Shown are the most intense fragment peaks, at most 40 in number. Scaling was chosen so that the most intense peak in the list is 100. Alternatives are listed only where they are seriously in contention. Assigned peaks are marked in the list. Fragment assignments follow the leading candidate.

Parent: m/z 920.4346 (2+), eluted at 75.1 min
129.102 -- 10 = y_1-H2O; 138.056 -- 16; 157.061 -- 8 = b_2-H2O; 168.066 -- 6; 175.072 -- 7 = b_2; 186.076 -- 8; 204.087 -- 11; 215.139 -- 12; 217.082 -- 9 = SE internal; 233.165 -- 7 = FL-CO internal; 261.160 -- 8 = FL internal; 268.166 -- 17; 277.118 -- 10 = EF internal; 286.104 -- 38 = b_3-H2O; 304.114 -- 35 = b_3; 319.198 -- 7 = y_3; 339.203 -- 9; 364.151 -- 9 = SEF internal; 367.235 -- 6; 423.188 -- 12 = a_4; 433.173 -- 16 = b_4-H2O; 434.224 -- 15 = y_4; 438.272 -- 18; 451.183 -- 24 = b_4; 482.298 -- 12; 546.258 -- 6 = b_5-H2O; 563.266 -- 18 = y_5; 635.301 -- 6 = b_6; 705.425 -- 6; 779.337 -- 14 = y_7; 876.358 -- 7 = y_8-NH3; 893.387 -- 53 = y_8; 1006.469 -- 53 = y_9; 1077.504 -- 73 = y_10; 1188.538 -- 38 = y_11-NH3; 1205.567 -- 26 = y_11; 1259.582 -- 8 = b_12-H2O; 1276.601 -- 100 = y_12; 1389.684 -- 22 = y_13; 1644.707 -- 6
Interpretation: SSEFLAQALNTDEDTAK
Assignment confidence: very strong
PTMs: none | Molecular formula: C77H122N20O32 | Calculated monoisotopic mass: 1838.8534 Da | Precursor mass error: +0.7 ppm | Cleavages seen: 12 of 16 | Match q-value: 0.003 | Termini: one end was not made by the enzyme

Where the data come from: Protease for the digest: trypsin. Acquired on Q Exactive.